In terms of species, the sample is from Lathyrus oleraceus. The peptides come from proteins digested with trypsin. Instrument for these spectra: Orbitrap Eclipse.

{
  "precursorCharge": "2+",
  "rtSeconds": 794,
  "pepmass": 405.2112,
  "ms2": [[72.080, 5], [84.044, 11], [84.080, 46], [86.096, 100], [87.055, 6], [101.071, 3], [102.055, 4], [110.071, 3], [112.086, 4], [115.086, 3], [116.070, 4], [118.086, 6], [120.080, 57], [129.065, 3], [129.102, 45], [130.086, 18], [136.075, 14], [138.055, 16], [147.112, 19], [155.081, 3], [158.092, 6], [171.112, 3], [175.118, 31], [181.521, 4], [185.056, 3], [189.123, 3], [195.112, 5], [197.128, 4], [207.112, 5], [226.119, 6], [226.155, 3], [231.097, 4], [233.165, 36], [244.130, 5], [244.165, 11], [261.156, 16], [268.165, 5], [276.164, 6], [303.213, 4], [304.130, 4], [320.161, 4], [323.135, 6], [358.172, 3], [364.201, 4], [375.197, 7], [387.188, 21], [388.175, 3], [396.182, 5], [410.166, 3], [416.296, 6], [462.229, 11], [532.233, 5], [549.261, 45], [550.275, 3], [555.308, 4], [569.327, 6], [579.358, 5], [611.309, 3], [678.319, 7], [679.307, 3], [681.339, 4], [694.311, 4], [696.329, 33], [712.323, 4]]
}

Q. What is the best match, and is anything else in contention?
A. IFSSNNK (high)

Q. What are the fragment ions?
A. 86.096 (immonium L/I) | 120.080 (immonium F) | 84.080 (immonium K-NH3) | 129.102 (y_1-H2O+) | 549.261 (b_5+) | 233.165 (a_2+) | 696.329 (y_6+) | 147.112 (y_1+) | 130.086 (y_1-NH3+) | 261.156 (b_2+) | 462.229 (y_4+) | 678.319 (y_6-H2O+) | 375.197 (y_3+) | 87.055 (immonium N) | 244.130 (y_2-NH3+) | 532.233 (b_5-NH3+) | 679.307 (y_6-NH3+) | 358.172 (y_3-NH3+)

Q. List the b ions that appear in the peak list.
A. b2 and b5.

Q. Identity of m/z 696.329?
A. That peak, m/z 696.329, is y_6+: the last 6 residues (FSSNNK), charge 1+.

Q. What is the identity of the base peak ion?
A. You are looking at immonium L/I at m/z 86.096, which corresponds to the immonium ion of leucine or isoleucine.